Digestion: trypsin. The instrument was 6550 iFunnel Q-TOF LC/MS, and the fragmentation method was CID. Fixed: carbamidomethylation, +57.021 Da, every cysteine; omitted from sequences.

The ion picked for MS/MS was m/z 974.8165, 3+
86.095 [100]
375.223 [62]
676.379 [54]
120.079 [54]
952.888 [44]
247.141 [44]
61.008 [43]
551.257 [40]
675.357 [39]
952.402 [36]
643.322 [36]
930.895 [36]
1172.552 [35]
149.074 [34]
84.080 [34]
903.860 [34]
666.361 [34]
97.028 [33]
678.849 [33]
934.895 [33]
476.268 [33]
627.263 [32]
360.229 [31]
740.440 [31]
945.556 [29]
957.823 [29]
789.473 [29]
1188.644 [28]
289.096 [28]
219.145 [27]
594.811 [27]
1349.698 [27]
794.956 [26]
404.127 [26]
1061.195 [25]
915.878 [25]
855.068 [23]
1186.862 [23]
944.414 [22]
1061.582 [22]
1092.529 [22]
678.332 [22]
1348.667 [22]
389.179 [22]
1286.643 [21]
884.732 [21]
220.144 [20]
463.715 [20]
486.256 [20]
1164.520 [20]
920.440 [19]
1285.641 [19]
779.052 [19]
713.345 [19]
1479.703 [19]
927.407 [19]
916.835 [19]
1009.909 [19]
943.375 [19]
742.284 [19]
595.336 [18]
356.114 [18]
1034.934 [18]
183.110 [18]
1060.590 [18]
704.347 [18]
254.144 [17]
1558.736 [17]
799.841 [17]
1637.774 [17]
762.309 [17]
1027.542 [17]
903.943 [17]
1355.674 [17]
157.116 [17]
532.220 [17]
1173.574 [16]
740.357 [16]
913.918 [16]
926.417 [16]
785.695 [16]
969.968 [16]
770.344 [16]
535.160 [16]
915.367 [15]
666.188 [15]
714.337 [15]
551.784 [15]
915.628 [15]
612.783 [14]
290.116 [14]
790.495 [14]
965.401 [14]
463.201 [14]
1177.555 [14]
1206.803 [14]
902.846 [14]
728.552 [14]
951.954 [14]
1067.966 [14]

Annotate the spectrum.
375.223 → y3+
476.268 → y4+
676.379 → y6+
789.473 → y7+
945.556 → y9+
1060.590 → y10+
1188.644 → y11+
1348.667 → y12+
1479.703 → y13+
740.357 → y13++
1637.774 → y15+
855.068 → y24+++
247.141 → b2+
360.229 → b3+
1172.552 → b11+
1285.641 → b12+
219.145 → a2+
290.116 → int. SAM
535.160 → int. MCQD
84.080 → K-NH3 immonium
86.095 → L/I immonium
120.079 → F immonium
1286.643 → b12+ isotope

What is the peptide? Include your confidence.
FVLPENANTDAISAMCQDGVLTVTVEK
Conf.: firm